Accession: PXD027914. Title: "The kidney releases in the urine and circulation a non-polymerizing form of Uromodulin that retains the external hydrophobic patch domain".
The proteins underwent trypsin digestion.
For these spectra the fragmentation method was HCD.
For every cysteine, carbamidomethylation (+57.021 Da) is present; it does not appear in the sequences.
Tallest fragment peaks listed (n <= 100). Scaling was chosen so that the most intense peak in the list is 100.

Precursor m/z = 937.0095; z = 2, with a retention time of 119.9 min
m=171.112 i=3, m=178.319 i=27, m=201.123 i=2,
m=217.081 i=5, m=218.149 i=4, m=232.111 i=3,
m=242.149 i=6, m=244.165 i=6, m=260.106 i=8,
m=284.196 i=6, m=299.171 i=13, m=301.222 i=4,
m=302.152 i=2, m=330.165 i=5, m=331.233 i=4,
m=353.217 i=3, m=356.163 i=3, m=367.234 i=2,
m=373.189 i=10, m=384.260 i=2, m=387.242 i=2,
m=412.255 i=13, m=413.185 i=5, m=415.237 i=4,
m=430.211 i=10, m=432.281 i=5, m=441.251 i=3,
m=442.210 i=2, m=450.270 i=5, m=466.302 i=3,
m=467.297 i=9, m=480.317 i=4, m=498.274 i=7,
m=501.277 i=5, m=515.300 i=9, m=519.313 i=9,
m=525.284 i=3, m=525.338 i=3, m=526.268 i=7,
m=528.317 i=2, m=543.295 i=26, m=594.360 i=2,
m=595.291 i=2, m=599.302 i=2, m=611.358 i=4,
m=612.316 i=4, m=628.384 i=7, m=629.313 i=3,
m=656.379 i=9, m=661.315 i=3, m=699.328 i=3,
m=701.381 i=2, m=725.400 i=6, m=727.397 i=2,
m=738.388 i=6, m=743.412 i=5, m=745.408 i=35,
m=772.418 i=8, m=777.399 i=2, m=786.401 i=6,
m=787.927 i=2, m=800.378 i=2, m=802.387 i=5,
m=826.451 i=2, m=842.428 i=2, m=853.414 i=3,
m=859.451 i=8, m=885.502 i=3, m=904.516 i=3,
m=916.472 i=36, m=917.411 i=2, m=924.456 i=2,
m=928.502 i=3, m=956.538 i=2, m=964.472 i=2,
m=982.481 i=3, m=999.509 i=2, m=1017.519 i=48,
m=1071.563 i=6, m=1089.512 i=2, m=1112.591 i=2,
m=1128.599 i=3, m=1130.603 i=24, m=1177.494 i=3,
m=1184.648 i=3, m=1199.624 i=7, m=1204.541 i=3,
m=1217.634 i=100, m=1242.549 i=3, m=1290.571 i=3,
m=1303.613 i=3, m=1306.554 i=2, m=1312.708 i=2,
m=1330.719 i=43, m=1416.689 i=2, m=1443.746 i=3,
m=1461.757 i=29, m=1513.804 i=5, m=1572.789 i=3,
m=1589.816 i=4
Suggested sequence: LGIQMISLTGNPESTLAK
Reliability: moderate
Other possibilities: LGIQMISITGNPESTLAK (very weak)
The I/L forms fit the peaks equally well.
Assigned peaks (best match): 218.149 y2, 331.233 y3, 432.281 y4, 519.313 y5, 745.408 y7, 859.451 y8, 916.472 y9, 1017.519 y10, 1130.603 y11, 1217.634 y12, 1330.719 y13, 1461.757 y14, 1589.816 y15, 171.112 b2, 284.196 b3, 412.255 b4, 543.295 b5, 656.379 b6, 743.412 b7, 1128.599 b11, 201.123 y2-NH3, 727.397 y7-H2O, 842.428 y8-NH3, 999.509 y10-H2O, 1112.591 y11-H2O, 1199.624 y12-H2O, 1312.708 y13-H2O, 1443.746 y14-H2O, 1572.789 y15-NH3, 786.401 y15-H2O^2, 525.284 b5-H2O, 526.268 b5-NH3, 725.400 b7-H2O, 384.260 a4, 515.300 a5, 628.384 a6, 928.502 precursor-NH3^2, 217.081 ES internal, 232.111 QM-CO internal, 242.149 IQ internal, 260.106 QM internal, 299.171 GIQ internal, 373.189 IQM internal, 430.211 GIQM internal, 599.302 PESTLA internal